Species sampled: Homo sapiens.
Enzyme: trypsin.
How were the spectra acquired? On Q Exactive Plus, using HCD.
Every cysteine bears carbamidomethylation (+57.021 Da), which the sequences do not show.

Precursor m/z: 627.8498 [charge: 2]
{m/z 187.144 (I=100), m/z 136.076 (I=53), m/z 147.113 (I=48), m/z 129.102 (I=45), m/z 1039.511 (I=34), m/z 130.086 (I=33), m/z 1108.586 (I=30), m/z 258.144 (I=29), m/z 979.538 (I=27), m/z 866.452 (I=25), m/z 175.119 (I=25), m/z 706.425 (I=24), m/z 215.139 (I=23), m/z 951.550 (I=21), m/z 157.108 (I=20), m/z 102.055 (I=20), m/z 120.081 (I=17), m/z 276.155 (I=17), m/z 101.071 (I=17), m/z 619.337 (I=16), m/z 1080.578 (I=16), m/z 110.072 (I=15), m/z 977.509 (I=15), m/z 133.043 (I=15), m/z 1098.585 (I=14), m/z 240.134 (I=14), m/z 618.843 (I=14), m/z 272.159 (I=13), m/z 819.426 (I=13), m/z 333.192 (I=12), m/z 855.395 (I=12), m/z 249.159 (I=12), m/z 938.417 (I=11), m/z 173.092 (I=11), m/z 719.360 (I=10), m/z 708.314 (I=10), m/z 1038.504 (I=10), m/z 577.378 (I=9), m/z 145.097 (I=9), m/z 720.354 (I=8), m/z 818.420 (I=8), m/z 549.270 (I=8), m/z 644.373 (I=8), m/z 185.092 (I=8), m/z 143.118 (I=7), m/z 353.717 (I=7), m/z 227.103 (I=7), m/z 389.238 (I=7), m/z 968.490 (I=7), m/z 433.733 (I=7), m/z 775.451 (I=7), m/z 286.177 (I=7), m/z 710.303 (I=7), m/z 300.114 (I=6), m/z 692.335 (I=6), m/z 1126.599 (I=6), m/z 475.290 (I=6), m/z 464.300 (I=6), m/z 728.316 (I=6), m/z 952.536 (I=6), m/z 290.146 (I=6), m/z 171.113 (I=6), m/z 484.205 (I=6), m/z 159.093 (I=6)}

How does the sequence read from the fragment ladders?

Taking the precursor at m/z 627.8498 with its charge of 2+, we get a neutral mass of 1253.685 Da.

y series, C-terminal end first, starting from the mass of water plus a proton (19.018):
y1 147.113: +128.095 = K
y2 276.155: +129.042 = E
y3 389.238: +113.083 = L/I
y4 549.270: +160.032 = C(+57.02)
y? 1098.585: +549.315 = a gap that this step does not resolve
Last y ion to whole peptide (MH+): 156.11 = R

Start at 1.007 (a proton) and follow the b series from the N-terminus:
b? 464.300: +463.293 = a gap that this step does not resolve
b? 577.378: +113.078 = L/I
b? 706.425: +129.047 = E
b? 866.452: +160.027 = C(+57.02)
b? 979.538: +113.086 = L/I
b? 1108.586: +129.048 = E
MH+ - H2O - last b ion: 128.10 = K

Between the cleavages of b 464.300 and y 1098.585, by the precursor mass: 307.19 = a gap that this step does not resolve

Result: R<gap 307.19>LECLEK, incomplete where a mass is shown. L is written for L/I.

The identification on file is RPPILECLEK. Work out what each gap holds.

307.19 Da is PPI, whose residues add up to 307.190.
Peptide mass: 1253.680 Da (calculated).

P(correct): 99%
Peaks accounted for:
y1: 147.113
y2: 276.155
y3: 389.238
y4: 549.270
y9: 1098.585
b4: 464.300
b5: 577.378
b6: 706.425
b6^2: 353.717
b7: 866.452
b7^2: 433.733
b8: 979.538
b9: 1108.586
y1-H2O: 129.102
y1-NH3: 130.086
y2-H2O: 258.144
y9-H2O: 1080.578
a8: 951.550
precursor-H2O^2: 618.843
precursor-NH3^2: 619.337
Imm-E: 102.055
Imm-C(cam): 133.043
Likely also present: TLGYVDEAGTVK, 2+, precursor 626.82. Ions: b2 215.139, b3 272.159, y5 475.290, y7 719.360, y8 818.420, y10 1038.504